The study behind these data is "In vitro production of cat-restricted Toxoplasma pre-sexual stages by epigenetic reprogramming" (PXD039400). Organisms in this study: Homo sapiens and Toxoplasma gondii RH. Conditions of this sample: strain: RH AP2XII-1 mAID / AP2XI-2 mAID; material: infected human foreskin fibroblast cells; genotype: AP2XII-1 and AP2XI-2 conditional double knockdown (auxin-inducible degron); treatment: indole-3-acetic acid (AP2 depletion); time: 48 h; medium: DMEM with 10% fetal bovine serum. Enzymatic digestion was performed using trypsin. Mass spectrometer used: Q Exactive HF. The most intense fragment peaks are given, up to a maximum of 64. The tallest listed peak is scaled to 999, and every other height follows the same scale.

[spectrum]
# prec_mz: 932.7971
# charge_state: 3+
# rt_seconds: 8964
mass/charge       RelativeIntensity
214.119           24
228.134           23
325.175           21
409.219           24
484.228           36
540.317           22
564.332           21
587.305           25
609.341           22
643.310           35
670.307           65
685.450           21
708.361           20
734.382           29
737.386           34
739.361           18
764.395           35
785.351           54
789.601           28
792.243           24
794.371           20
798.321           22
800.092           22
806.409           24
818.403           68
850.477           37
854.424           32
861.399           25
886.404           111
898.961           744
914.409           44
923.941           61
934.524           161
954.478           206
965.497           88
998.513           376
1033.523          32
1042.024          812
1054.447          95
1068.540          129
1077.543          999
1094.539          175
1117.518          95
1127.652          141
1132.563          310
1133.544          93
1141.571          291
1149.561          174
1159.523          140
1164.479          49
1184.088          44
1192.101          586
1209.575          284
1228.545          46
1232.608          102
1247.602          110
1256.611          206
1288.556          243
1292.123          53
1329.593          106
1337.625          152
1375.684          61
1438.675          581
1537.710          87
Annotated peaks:
1077.543,y20(2+)
1042.024,y19(2+)
898.961,y16(2+)
1192.101,y22(2+)
998.513,y18(2+)
1132.563,y21-H2O(2+)
1141.571,y21(2+)
954.478,y17-NH3(2+)
1256.611,y23(2+)
1127.652,y10
1068.540,y20-H2O(2+)
1247.602,y23-H2O(2+)
1292.123,y24(2+)
643.310,b7
1033.523,y19-NH3(2+)
214.119,b3
806.409,y14-NH3(2+)
564.332,y10(2+)
685.450,y6
Proposed sequence: AAAAETQASAQPAQEEDLEAEVAALRR
Conf.: 90%
Modifications: none
Calculated monoisotopic mass: 2795.3686 Da
Share of listed intensity explained: 58%
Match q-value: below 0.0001
Protein: ethanolamine kinase (BN1205_108010, B6KRE3)
Observed mass: 2795.369 Da